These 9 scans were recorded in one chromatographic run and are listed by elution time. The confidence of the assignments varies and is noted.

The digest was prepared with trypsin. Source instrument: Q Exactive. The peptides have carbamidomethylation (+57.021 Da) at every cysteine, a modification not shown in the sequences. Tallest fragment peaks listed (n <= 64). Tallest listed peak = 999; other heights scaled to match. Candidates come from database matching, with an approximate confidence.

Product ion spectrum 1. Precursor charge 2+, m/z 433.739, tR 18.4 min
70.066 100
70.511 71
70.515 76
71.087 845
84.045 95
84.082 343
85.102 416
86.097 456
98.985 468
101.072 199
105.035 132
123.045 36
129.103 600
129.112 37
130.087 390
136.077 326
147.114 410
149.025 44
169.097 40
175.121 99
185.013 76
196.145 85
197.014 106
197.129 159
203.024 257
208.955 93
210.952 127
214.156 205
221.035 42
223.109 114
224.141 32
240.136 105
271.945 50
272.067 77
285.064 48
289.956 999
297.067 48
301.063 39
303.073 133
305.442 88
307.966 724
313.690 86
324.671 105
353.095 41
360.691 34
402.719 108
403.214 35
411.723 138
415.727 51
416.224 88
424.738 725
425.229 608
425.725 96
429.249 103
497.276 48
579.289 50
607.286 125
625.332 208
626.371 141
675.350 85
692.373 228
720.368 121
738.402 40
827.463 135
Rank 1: no peptide assigned

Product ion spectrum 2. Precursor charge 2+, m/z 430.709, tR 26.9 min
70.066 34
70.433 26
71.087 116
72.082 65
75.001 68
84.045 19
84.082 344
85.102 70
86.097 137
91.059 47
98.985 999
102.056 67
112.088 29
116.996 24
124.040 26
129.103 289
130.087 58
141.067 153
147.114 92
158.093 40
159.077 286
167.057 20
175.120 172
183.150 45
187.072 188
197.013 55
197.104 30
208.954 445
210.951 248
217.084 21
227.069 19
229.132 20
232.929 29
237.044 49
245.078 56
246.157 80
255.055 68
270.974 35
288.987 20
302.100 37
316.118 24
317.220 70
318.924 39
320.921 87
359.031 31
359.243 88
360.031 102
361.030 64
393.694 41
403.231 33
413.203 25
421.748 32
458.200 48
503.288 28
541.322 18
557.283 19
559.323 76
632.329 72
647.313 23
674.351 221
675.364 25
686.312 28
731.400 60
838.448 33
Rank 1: GEDEALAR [more likely than not]
Peak assignments:
70.066 34 n/a
70.433 26 n/a
71.087 116 n/a
72.082 65 n/a
75.001 68 n/a
84.045 19 imm(E-H2O)
84.082 344 n/a
85.102 70 n/a
86.097 137 imm(L/I)
91.059 47 n/a
98.985 999 n/a
102.056 67 imm(E)
112.088 29 imm(R-NH3)
116.996 24 n/a
124.040 26 n/a
129.103 289 n/a
130.087 58 n/a
141.067 153 n/a
147.114 92 n/a
158.093 40 y1-NH3
159.077 286 a2
167.057 20 n/a
175.120 172 y1
183.150 45 n/a
187.072 188 b2
197.013 55 n/a
197.104 30 n/a
208.954 445 n/a
210.951 248 n/a
217.084 21 n/a
227.069 19 n/a
229.132 20 y2-NH3
232.929 29 n/a
237.044 49 n/a
245.078 56 n/a
246.157 80 y2
255.055 68 n/a
270.974 35 n/a
288.987 20 n/a
302.100 37 b3
316.118 24 int DEA
317.220 70 n/a
318.924 39 n/a
320.921 87 n/a
359.031 31 n/a
359.243 88 y3
360.031 102 n/a
361.030 64 n/a
393.694 41 n/a
403.231 33 n/a
413.203 25 n/a
421.748 32 n/a
458.200 48 n/a
503.288 28 n/a
541.322 18 n/a
557.283 19 n/a
559.323 76 y5
632.329 72 n/a
647.313 23 n/a
674.351 221 y6
675.364 25 n/a
686.312 28 n/a
731.400 60 n/a
838.448 33 n/a
Probable co-eluting peptide: KVEADGLK (2+), giving y1 147.114, y3 317.220, y5 503.288, y6 632.329, y7 731.400

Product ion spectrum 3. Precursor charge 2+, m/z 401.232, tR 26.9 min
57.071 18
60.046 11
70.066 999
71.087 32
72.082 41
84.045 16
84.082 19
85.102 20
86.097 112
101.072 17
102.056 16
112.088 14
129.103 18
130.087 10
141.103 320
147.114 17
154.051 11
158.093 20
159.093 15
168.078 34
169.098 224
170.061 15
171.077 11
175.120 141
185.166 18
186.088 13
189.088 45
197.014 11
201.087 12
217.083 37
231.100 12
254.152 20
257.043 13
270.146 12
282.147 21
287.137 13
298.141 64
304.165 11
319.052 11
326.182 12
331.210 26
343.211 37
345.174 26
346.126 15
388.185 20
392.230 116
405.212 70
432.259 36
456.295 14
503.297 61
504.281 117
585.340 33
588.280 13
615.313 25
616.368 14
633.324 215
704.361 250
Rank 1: QGIATGVR [highly likely]
Backbone bonds with an ion: 5 of 7
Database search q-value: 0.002
Peak assignments:
57.071 18 n/a
60.046 11 n/a
70.066 999 n/a
71.087 32 n/a
72.082 41 imm(V)
84.045 16 imm(Q-NH3)
84.082 19 n/a
85.102 20 n/a
86.097 112 imm(L/I)
101.072 17 a1
102.056 16 n/a
112.088 14 imm(R-NH3)
129.103 18 n/a
130.087 10 n/a
141.103 320 n/a
147.114 17 n/a
154.051 11 n/a
158.093 20 a2
159.093 15 n/a
168.078 34 b2-H2O
169.098 224 n/a
170.061 15 n/a
171.077 11 n/a
175.120 141 y1
185.166 18 n/a
186.088 13 b2
189.088 45 n/a
197.014 11 n/a
201.087 12 n/a
217.083 37 n/a
231.100 12 n/a
254.152 20 n/a
257.043 13 n/a
270.146 12 n/a
282.147 21 b3-NH3
287.137 13 n/a
298.141 64 n/a
304.165 11 n/a
319.052 11 n/a
326.182 12 n/a
331.210 26 y3
343.211 37 n/a
345.174 26 n/a
346.126 15 n/a
388.185 20 n/a
392.230 116 precursor-H2O++
405.212 70 n/a
432.259 36 y4
456.295 14 n/a
503.297 61 y5
504.281 117 n/a
585.340 33 n/a
588.280 13 n/a
615.313 25 n/a
616.368 14 n/a
633.324 215 n/a
704.361 250 n/a

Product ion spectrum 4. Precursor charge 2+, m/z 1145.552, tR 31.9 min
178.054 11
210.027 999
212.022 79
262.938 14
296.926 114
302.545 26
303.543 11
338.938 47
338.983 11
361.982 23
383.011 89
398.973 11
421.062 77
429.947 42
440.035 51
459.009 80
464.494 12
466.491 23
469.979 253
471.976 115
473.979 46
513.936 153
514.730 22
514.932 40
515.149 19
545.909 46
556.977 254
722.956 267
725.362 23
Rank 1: unassigned

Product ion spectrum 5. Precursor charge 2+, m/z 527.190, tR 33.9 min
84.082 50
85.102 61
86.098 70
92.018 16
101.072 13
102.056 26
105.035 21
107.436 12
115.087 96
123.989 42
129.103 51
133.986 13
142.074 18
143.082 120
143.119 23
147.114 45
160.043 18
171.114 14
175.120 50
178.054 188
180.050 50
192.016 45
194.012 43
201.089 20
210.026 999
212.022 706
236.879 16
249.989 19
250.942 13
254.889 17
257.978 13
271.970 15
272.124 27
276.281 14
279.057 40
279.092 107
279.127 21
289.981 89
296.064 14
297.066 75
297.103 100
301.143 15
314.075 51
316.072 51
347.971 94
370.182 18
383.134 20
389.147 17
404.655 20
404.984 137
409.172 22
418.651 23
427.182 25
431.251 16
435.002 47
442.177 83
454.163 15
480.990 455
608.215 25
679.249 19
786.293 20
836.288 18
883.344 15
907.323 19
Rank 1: no reliable match

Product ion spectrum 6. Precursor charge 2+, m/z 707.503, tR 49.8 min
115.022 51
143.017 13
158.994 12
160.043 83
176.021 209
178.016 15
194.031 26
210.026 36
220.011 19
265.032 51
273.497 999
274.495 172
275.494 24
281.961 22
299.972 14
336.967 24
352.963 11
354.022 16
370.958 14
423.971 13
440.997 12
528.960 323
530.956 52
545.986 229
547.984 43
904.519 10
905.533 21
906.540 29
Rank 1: not identified

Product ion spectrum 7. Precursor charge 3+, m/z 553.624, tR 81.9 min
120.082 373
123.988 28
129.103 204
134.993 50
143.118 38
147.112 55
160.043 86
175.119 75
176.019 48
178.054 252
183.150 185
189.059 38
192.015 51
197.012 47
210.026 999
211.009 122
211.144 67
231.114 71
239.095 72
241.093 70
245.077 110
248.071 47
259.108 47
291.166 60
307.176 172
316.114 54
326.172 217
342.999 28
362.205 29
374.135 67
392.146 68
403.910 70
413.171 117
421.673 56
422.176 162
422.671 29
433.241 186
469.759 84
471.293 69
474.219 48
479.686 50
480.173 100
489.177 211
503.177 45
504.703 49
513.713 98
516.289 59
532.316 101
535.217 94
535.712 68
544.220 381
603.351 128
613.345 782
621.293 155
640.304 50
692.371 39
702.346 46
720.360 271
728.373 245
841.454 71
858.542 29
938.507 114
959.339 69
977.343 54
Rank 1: no reliable match

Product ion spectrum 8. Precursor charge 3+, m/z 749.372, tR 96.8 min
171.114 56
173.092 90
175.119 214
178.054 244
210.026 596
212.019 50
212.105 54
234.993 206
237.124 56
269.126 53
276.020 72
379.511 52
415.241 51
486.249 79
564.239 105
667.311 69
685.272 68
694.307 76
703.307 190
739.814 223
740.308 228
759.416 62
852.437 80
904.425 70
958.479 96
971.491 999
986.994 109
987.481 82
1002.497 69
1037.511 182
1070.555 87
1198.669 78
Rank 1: ATTGPDFGDSVKVPDEIDVQR [highly likely]
Backbone bonds with an ion: 9 of 20
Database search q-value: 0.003
Peak assignments:
171.114 56 n/a
173.092 90 b2
175.119 214 y1
178.054 244 n/a
210.026 596 n/a
212.019 50 n/a
212.105 54 n/a
234.993 206 n/a
237.124 56 n/a
269.126 53 n/a
276.020 72 n/a
379.511 52 n/a
415.241 51 n/a
486.249 79 y8++
564.239 105 n/a
667.311 69 n/a
685.272 68 n/a
694.307 76 n/a
703.307 190 n/a
739.814 223 n/a
740.308 228 n/a
759.416 62 y6
852.437 80 y15++
904.425 70 n/a
958.479 96 y17++
971.491 999 y8
986.994 109 y18++
987.481 82 n/a
1002.497 69 n/a
1037.511 182 y19++
1070.555 87 y9
1198.669 78 y10

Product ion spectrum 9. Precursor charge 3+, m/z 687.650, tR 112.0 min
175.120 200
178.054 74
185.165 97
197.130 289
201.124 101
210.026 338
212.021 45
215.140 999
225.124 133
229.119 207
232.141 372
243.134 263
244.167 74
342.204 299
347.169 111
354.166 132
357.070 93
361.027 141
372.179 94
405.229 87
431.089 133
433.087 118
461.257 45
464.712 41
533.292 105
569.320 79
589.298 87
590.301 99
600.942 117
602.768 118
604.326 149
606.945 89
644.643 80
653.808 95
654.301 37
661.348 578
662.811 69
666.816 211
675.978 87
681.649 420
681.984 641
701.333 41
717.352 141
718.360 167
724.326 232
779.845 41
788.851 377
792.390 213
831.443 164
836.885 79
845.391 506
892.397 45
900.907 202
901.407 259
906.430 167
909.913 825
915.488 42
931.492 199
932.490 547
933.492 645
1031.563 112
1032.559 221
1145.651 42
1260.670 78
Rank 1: no peptide assigned